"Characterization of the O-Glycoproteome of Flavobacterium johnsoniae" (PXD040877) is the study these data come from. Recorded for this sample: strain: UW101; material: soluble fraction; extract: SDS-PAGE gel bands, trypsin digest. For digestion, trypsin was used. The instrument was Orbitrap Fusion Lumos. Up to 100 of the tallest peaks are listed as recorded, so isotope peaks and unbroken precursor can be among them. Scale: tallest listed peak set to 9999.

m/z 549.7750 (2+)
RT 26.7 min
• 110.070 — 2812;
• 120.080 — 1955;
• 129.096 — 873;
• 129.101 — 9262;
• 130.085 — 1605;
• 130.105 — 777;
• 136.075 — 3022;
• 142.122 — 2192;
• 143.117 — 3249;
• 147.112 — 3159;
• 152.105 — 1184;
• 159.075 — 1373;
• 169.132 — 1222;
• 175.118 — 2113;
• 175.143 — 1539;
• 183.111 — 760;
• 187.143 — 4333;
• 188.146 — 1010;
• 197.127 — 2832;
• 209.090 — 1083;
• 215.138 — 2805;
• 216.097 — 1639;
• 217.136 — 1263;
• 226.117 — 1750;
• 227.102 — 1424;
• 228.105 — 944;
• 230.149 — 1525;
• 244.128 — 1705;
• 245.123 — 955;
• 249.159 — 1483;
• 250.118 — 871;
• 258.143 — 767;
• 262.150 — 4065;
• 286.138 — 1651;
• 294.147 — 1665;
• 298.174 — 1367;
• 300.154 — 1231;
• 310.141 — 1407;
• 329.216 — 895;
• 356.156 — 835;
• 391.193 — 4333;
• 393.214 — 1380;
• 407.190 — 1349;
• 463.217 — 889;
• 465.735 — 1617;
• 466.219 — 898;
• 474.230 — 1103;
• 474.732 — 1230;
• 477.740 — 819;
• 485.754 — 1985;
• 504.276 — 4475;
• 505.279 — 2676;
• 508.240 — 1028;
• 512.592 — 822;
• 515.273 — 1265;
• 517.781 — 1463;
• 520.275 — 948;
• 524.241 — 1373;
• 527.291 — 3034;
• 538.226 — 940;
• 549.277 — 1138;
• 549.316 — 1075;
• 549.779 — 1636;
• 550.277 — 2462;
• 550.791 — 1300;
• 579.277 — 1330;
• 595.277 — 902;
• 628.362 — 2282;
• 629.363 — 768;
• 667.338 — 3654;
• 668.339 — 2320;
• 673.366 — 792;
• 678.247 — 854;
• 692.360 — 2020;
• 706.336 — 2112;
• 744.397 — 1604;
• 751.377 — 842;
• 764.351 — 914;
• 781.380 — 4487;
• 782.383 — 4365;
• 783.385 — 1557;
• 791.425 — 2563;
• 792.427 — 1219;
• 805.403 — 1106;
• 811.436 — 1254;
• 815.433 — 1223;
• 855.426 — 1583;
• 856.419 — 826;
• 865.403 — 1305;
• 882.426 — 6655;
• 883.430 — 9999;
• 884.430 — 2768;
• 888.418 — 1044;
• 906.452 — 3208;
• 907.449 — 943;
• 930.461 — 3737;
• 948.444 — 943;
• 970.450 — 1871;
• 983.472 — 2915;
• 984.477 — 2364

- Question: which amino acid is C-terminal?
  Residue: lysine (K).

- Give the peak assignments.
  147.112 y1, 310.141 y2, 524.241 y4, 595.277 y5, 855.426 y7, 970.450 y8, 244.128 b2, 391.193 b3, 504.276 b4, 129.101 y1-H2O, 130.085 y1-NH3, 226.117 b2-H2O, 227.102 b2-NH3, 549.779 parent++, 120.080 immonium F, 130.105 y1-H2O isotope, 505.279 b4 isotope

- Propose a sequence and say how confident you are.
  KDFLADVM(diox)K (good)

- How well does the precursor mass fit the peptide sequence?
  The computed m/z is 549.7786; the error is therefore -6.6 ppm.

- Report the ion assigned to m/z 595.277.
  The ion y5 gives the peak at m/z 595.277; it corresponds to the last 5 residues (ADVMK), charge 1+.

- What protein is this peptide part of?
  Porin (Fjoh_1779, A5FJ03), residues 154 to 162.

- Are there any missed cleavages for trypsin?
  Yes; the enzyme missed 1, after K1.